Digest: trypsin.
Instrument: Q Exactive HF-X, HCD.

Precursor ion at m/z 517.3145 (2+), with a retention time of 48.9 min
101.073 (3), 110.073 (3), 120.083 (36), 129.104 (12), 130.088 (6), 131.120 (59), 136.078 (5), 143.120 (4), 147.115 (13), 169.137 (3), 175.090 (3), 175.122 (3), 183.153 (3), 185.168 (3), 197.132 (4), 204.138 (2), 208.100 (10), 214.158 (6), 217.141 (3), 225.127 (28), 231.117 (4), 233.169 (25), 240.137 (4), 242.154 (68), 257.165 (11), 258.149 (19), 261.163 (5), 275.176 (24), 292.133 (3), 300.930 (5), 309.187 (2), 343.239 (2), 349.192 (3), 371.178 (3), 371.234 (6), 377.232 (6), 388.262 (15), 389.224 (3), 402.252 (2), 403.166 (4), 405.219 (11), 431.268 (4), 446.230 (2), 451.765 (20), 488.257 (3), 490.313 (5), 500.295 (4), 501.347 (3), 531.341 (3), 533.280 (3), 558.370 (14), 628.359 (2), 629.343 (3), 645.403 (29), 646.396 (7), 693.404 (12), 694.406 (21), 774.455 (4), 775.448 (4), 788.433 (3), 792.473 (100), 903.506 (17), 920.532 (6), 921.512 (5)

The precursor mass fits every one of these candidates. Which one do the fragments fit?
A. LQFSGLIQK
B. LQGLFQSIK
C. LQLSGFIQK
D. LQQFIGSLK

A, i.e. LQFSGLIQK. Match counts for b and y ions: 11 for A, 4 for B, 6 for C and 4 for D.

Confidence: 99%
Peak assignments: imm Q = 101.073, imm F = 120.083, y_1-18 = 129.104, y_1-17 = 130.088, y_1 = 147.115, a_2 = 214.158, b_2-17 = 225.127, b_2 = 242.154, y_2-18 = 257.165, y_2-17 = 258.149, y_2 = 275.176, int(FSG) = 292.133, y_3-17 = 371.234, y_3 = 388.262, b_3 = 389.224, int(FSGL) = 405.219, y_8-18^2 = 451.765, y_4 = 501.347, b_5 = 533.280, y_5 = 558.370, b_6-18 = 628.359, b_6-17 = 629.343, y_6 = 645.403, y_7-18 = 774.455, y_7-17 = 775.448, y_7 = 792.473, y_8-17 = 903.506, y_8 = 920.532